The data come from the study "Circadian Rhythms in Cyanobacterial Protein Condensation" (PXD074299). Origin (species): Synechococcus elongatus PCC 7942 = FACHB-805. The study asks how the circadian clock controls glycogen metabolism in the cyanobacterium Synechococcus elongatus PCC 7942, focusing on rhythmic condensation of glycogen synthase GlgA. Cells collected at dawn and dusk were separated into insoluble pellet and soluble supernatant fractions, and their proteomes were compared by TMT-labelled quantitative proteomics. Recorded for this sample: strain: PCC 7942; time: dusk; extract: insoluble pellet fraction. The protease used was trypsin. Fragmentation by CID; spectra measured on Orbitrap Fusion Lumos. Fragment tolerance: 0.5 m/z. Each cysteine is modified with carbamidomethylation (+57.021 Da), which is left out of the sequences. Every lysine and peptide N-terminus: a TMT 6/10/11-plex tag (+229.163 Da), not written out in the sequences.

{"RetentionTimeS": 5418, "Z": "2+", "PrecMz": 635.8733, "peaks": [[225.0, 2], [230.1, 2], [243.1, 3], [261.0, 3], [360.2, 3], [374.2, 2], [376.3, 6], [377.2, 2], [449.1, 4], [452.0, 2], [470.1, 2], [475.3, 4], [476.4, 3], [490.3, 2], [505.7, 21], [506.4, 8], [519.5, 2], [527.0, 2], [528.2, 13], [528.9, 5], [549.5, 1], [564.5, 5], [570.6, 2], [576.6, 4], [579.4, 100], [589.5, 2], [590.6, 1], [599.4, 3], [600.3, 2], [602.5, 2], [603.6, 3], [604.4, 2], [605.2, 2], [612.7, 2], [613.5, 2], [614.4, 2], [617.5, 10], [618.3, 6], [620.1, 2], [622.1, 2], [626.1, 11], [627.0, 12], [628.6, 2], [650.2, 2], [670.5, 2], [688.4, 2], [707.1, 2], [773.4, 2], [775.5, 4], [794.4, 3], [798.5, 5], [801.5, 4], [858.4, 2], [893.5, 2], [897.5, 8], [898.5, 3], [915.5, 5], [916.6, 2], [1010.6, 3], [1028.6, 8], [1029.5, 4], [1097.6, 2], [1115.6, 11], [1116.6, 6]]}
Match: ILTMLGGLSH (confident, 99%)
Modified residues: only the fixed ones | Calculated monoisotopic mass: 1269.7318 Da | Matched intensity: 22% | Cleavages seen: 6 of 9 | Source protein: site-specific DNA-methyltransferase (adenine-specific) (Synpcc7942_1060, Q31PC9) | Position in protein: 666-675 | Species: Synechococcus elongatus | Order not fixed by the main ion series: I1-M4
Peak annotations: 225.0: y2-18, 243.1: y2, 627.0: precursor-18(2+), 670.5: b4-18, 688.4: b4, 801.5: b5, 858.4: b6, 897.5: b7-18, 898.5: b7-18 M+1, 915.5: b7, 916.6: b7 M+1, 1010.6: b8-18, 1028.6: b8, 1029.5: b8 M+1, 1115.6: b9, 1116.6: b9 M+1